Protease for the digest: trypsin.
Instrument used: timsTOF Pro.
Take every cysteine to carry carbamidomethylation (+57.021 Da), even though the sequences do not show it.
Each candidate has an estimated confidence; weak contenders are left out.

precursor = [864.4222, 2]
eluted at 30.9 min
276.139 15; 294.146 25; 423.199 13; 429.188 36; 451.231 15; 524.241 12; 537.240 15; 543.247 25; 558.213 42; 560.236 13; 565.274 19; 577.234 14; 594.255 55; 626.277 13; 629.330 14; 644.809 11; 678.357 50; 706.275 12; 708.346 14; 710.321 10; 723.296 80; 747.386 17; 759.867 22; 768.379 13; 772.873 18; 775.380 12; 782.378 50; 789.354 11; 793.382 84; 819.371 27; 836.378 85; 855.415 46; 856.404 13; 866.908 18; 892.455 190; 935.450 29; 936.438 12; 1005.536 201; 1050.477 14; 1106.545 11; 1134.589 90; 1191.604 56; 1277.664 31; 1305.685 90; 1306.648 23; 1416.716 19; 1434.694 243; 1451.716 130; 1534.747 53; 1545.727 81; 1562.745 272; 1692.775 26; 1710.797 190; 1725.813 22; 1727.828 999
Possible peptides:
1. LGEHNIEVLEGNEQF (99%)
Mods: none
Elemental formula: C75H114N20O27
Error: +7.9 ppm
Share of listed intensity explained: 72%
Bonds covered: 7 of 14
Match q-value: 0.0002
Precursor neutral mass: 1726.830 Da
Specificity: one end was not made by the enzyme
Peak identities: 294.146 [y2], 537.240 [y4], 577.234 [y5-NH3], 594.255 [y5], 644.809 [b12-NH3++], 706.275 [y6-NH3], 723.296 [y6], 772.873 [b14-H2O++], 775.380 [b7-H2O], 793.382 [b7], 836.378 [y7], 855.415 [parent-H2O++], 892.455 [b8], 935.450 [y8], 1005.536 [b9], 1134.589 [b10], 1191.604 [b11], 1434.694 [b13], 1534.747 [a14], 1545.727 [b14-NH3], 1562.745 [b14], 1727.828 [parent]